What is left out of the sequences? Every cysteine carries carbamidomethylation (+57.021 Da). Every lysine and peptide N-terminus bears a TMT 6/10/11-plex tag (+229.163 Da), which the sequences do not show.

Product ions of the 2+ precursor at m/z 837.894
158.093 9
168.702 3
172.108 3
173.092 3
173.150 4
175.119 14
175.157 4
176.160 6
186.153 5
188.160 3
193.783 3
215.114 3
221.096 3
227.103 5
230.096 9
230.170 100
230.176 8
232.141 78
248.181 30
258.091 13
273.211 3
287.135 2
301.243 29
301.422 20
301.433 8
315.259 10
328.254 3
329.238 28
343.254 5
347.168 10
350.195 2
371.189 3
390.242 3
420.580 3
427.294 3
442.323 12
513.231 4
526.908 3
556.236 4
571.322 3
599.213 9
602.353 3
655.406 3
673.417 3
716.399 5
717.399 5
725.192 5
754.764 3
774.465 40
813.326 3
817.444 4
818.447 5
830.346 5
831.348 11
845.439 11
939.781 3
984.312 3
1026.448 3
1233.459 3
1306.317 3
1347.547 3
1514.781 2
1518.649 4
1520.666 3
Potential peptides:
  VLCGGEPCPEN(deam)GR, high
Modifications: deamidation on N11 | Formula: C65[13C]4H112N19[15N]O24S2 | Calculated mass: 1673.7704 Da | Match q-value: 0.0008 | Observed mass: 1673.773 Da | Order not shown by the fragments: P7-E10
Fragment ions:
158.093 9 y1-NH3
168.702 3 n/a
172.108 3 n/a
173.092 3 n/a
173.150 4 n/a
175.119 14 y1
175.157 4 n/a
176.160 6 n/a
186.153 5 n/a
188.160 3 n/a
193.783 3 n/a
215.114 3 y2-NH3
221.096 3 n/a
227.103 5 n/a
230.096 9 n/a
230.170 100 intact tag
230.176 8 n/a
232.141 78 y2
248.181 30 n/a
258.091 13 n/a
273.211 3 n/a
287.135 2 n/a
301.243 29 a1
301.422 20 n/a
301.433 8 n/a
315.259 10 n/a
328.254 3 n/a
329.238 28 b1
343.254 5 n/a
347.168 10 y3
350.195 2 n/a
371.189 3 n/a
390.242 3 n/a
420.580 3 n/a
427.294 3 n/a
442.323 12 b2
513.231 4 n/a
526.908 3 n/a
556.236 4 y5-NH3
571.322 3 n/a
599.213 9 internal PCPEN(deam)
602.353 3 b3
655.406 3 n/a
673.417 3 n/a
716.399 5 b5
717.399 5 n/a
725.192 5 n/a
754.764 3 n/a
774.465 40 n/a
813.326 3 y7-NH3
817.444 4 a6
818.447 5 n/a
830.346 5 y7
831.348 11 n/a
845.439 11 b6
939.781 3 n/a
984.312 3 n/a
1026.448 3 n/a
1233.459 3 y11
1306.317 3 n/a
1347.547 3 n/a
1514.781 2 n/a
1518.649 4 n/a
1520.666 3 n/a

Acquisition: In terms of species, the sample is from Mus musculus. The sample: run type: fraction series; material: hippocampus; time: 12 months of age; extract: RIPA-insoluble fraction (8 M urea, 2% SDS); tmt mix: wild type and N40K transgenic; fraction: 33. Proteolytic enzyme: trypsin. Acquired on Q Exactive HF with HCD.